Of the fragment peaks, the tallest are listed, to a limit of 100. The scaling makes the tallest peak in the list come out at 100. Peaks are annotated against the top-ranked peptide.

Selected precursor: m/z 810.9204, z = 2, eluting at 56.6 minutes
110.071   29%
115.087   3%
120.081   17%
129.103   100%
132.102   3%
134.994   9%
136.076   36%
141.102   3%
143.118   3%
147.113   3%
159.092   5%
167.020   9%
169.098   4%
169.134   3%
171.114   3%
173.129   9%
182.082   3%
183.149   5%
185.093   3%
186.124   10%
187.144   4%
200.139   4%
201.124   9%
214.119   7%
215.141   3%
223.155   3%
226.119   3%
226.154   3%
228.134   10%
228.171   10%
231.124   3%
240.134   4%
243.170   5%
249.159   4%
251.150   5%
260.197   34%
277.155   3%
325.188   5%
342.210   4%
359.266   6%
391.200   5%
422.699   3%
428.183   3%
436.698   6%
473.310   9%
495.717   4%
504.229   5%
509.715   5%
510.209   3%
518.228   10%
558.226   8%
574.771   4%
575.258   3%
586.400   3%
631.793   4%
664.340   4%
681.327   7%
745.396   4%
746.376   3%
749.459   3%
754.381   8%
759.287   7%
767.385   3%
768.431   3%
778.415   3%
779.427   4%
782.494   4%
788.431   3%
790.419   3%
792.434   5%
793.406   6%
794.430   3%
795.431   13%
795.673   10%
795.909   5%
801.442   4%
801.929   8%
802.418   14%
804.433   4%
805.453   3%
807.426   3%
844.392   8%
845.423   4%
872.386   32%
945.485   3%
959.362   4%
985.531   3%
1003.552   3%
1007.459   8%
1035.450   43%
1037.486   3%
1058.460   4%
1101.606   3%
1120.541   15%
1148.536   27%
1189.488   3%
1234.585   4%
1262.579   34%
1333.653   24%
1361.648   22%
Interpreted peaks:
132.102 → y1 +L
260.197 → y2 +K
359.266 → y3 +V
473.310 → y4 +N
749.459 → y6 +YI
558.226 → b5
872.386 → b8 +SNL
436.698 → b8^2+
1035.450 → b9 +Y
518.228 → b9^2+
1148.536 → b10 +I
574.771 → b10^2+
1262.579 → b11 +N
631.793 → b11^2+
1361.648 → b12 +V
681.327 → b12^2+
243.170 → y2-NH3
428.183 → b8-NH3^2+
509.715 → b9-NH3^2+
844.392 → a8
1007.459 → a9
1120.541 → a10
1234.585 → a11
1333.653 → a12
391.200 → int(NLY)
136.076 → immonium Y
Hits:
#1 GNRDDSNLYINVKL - confident, 99%
Chemical formula: C69H113N21O24
Calculated mass: 1619.8267 Da
Precursor error: -0.3 ppm
Intensity explained: 43%
Backbone bonds with an ion: 7 of 13
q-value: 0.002
Taxon: Homo sapiens

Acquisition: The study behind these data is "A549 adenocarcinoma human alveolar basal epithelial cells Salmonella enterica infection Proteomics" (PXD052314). Species listed for the study: Escherichia coli and Homo sapiens. Conditions of this sample: strain: A549; material: cells. A protease was not used on the sample before the peptides were measured. The spectra come from Orbitrap Exploris 480, and fragmentation was by HCD.